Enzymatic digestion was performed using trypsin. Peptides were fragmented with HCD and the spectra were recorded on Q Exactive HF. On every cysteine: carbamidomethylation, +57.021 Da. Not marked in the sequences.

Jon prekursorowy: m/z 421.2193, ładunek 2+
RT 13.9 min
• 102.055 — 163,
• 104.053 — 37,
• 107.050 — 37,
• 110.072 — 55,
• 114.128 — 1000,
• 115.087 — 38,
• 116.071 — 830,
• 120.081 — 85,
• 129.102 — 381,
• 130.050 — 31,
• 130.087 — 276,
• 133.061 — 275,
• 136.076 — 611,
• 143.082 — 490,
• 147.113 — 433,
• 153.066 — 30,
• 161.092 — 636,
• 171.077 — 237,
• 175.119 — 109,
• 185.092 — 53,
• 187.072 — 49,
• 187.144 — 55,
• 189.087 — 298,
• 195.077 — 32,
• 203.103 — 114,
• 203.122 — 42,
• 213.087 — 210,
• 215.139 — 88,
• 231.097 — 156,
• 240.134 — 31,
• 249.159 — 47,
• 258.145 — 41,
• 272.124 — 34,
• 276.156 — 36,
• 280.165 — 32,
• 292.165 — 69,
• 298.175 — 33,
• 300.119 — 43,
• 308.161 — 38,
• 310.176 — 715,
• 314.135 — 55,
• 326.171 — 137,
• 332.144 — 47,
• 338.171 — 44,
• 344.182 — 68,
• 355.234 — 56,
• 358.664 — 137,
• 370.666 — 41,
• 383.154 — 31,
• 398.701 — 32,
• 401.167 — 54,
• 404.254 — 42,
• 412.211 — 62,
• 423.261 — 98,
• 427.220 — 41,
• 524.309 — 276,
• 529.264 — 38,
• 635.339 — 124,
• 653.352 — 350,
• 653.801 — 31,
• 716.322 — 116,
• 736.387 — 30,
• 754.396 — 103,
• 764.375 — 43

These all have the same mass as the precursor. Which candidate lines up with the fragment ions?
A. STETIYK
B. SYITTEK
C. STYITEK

A (STETIYK). The b and y ion matches total 7 for A, 3 for B and 5 for C.

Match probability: 0.99
Ions assigned: y2 at 310.18, a2 at 161.09, Y immonium at 136.08, y1 at 147.11, y1-18 at 129.10, y5 at 653.35, b2 at 189.09, y1-17 at 130.09, y4 at 524.31, b2-18 at 171.08, internal TE-18 at 213.09, E immonium at 102.06, internal TE at 231.10, internal ETI-18 at 326.17, y5-18 at 635.34, internal TE-28 at 203.10, y6 at 754.40, y3 at 423.26, internal TI at 215.14, y2-18 at 292.17, internal ETI at 344.18, precursor-18(2+) at 412.21, internal TET-18 at 314.14, internal TI-28 at 187.14, b4-18 at 401.17, internal TET at 332.14, b3-18 at 300.12, y6-18 at 736.39